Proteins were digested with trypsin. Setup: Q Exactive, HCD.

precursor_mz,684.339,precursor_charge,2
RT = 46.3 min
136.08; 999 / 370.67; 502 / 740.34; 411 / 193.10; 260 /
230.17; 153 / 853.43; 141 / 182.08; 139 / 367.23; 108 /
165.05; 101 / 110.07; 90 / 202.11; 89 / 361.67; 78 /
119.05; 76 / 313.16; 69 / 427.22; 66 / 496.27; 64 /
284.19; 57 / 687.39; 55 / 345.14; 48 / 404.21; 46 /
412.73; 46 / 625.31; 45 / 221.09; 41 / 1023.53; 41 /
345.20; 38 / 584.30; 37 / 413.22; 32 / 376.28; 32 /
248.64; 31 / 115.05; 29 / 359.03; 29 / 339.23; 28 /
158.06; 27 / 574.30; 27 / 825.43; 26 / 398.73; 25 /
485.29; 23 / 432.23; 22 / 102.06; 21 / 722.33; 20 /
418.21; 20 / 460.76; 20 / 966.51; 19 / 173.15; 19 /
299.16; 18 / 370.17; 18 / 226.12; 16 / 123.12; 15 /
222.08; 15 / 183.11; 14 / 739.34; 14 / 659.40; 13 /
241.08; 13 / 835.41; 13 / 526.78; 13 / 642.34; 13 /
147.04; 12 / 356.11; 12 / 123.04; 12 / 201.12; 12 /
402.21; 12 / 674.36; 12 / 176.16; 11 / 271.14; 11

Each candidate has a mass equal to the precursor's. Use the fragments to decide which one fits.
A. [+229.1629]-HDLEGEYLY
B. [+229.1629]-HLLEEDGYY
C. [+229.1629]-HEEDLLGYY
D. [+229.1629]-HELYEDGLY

Pick C, [+229.1629]-HEEDLLGYY.

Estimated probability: 0.99
Ions assigned:
182.08 → y1
345.14 → y2
367.23 → b1
496.27 → b2
625.31 → b3
740.34 → b4
370.67 → b4^2+
853.43 → b5
427.22 → b5^2+
966.51 → b6
1023.53 → b7
722.33 → b4-H2O
361.67 → b4-H2O^2+
835.41 → b5-H2O
418.21 → b5-H2O^2+
339.23 → a1
825.43 → a5
193.10 → internal-GY-CO
221.09 → internal-GY
102.06 → immonium E
110.07 → immonium H
136.08 → immonium Y
230.17 → whole tag